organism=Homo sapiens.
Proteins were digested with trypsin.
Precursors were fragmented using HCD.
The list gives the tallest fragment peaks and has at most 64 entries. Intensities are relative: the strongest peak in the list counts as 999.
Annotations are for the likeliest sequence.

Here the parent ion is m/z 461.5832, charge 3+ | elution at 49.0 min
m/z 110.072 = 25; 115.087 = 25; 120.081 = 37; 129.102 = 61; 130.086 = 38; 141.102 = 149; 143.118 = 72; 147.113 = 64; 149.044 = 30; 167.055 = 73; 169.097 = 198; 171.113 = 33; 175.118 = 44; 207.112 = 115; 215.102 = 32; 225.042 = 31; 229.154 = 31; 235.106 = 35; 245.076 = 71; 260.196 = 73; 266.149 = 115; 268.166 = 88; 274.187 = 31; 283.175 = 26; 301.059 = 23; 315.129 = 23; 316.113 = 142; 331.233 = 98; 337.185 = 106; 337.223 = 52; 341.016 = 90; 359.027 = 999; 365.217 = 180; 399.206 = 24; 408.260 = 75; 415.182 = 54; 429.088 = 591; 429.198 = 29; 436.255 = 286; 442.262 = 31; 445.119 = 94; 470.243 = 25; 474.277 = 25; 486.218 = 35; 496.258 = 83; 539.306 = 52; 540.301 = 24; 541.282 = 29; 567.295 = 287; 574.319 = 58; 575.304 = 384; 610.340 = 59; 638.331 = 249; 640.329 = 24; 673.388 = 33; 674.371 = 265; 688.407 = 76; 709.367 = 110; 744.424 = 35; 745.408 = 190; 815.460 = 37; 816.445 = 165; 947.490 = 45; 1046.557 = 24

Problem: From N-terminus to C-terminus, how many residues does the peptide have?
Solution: A total of 14 residues.

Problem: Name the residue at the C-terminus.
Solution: That is lysine (K).

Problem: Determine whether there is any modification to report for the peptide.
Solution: Yes. To be listed: deamidation on Q11.

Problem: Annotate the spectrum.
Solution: 147.113 is y1+; 260.196 is y2+; 331.233 is y3+; 575.304 is y5+; 674.371 is y6+; 745.408 is y7+; 816.445 is y8+; 947.490 is y9+; 1046.557 is y10+; 169.097 is b2+; 266.149 is b3+; 337.185 is b4+; 436.255 is b5+; 567.295 is b6+; 638.331 is b7+; 709.367 is b8+; 129.102 is y1-H2O+; 130.086 is y1-NH3+; 442.262 is y4-H2O+; 141.102 is a2+; 408.260 is a5+; 610.340 is a7+; 143.118 is int(AV-CO); 171.113 is int(AV); 215.102 is int(VD); 245.076 is int(DQ(deam)); 268.166 is int(PAV); 316.113 is int(DQ(deam)A); 365.217 is int(PPAV); 399.206 is int(PAVM); 415.182 is int(AVDQ(deam)); 429.198 is int(DQ(deam)AL); 470.243 is int(PAVMA); 496.258 is int(PPAVM); 541.282 is int(PAVMAA)

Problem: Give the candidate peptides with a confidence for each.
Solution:
- APPAVMAAVDQ(deam)ALK: secure, 99%